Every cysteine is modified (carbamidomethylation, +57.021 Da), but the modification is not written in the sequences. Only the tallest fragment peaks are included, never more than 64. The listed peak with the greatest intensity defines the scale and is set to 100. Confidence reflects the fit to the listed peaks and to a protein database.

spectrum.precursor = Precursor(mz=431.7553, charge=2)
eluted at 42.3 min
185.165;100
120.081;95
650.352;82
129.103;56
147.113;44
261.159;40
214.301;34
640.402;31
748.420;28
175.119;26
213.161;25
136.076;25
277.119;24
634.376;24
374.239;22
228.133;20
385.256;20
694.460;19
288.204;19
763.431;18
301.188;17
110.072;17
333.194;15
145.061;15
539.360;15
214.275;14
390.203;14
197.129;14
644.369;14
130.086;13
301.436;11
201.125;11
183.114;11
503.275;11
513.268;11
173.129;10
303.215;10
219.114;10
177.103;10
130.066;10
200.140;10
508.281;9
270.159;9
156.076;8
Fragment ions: 147.113 y1, 261.159 y2, 374.239 y3, 503.275 y4, 650.352 y5, 763.431 y6, 213.161 b2, 129.103 y1-H2O, 130.086 y1-NH3, 185.165 a2, 200.140 internal IN-CO, 228.133 internal IN, 277.119 internal FE, 390.203 internal LFE, 120.081 F immonium
Peptide call: VLFEINK
Estimated confidence: 99%
Molecular formula: C41H67N9O11 | Theoretical neutral mass: 861.4960 Da | Backbone bonds with an ion: 6 of 6 | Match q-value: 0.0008 | Source protein: Si:ch211-288g17.4 (si:ch211-288g17.4, F6NMD4) | Location: 426-432 | Taxon: Danio rerio | Observed mass: 861.496 Da

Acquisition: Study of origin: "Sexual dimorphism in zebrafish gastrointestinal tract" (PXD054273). Origin (species): Danio rerio. Conditions of this sample: material: gastrointestinal tract. Proteolysis: trypsin. Note that the data were acquired on Q Exactive HF with HCD fragmentation.